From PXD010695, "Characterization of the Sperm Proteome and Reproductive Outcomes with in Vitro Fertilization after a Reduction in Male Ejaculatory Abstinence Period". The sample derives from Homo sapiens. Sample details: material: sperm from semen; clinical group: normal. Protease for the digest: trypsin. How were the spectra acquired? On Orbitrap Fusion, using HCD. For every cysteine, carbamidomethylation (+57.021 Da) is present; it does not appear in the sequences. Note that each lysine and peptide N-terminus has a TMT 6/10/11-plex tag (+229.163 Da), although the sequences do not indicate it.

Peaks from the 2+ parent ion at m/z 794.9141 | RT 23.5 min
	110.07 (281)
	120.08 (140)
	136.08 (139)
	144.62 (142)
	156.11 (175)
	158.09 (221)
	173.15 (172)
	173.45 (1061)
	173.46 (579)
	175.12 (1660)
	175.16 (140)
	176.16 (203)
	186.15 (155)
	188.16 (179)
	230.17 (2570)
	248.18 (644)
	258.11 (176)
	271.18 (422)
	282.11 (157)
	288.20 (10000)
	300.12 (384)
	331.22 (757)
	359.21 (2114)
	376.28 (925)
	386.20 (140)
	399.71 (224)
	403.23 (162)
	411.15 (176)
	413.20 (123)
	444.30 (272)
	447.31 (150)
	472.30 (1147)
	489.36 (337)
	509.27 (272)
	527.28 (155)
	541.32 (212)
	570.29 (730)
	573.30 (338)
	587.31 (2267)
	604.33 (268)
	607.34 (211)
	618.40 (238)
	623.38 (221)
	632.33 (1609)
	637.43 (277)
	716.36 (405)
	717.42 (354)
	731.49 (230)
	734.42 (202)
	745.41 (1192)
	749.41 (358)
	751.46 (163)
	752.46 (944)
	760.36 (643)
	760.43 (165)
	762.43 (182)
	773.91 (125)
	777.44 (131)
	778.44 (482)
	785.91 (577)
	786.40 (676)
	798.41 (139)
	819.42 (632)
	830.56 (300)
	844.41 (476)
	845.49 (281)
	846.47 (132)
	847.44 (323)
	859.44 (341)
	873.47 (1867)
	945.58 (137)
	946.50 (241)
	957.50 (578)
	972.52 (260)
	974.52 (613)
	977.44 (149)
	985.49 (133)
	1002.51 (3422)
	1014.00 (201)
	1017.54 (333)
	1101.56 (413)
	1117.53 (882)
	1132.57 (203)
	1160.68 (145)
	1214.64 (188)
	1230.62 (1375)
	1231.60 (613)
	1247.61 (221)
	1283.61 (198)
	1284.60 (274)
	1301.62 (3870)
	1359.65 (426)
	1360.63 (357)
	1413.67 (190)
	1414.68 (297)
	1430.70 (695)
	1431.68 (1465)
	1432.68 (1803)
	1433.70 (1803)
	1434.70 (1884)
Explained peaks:
  175.12 y1 +R
  288.20 y2 +L
  403.23 y3 +D
  587.31 y5 +PS
  716.36 y6 +E
  844.41 y7 +Q
  957.50 y8 +L
  1117.53 y9 +C
  1230.62 y10 +L
  359.21 b1 +E
  472.30 b2 +L
  632.33 b3 +C
  745.41 b4 +L
  873.47 b5 +Q
  1002.51 b6 +E
  1301.62 b9 +PSD
  158.09 y1-NH3
  271.18 y2-NH3
  386.20 y3-NH3
  570.29 y5-NH3
  985.49 b6-NH3
  1283.61 b9-H2O
  1284.60 b9-NH3
  331.22 a1
  444.30 a2
  604.33 a3
  717.42 a4
  974.52 a6
  785.91 precursor-H2O^2+
  786.40 precursor-NH3^2+
  258.11 internal QE
  282.11 internal PSD-H2O
  300.12 internal PSD
  413.20 internal PSDL
  230.17 whole tag
Hits:
#1 ELCLQEPSDLR [0.99]
PTMs: only the fixed ones; Molecular formula: C64[13C]4H114N17[15N]O23S; Precursor mass error: +0.4 ppm; Bond coverage: 9 of 10; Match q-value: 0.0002; Organism: Homo sapiens; Neutral mass: 1587.814 Da; Order not shown by the fragments: P7-S8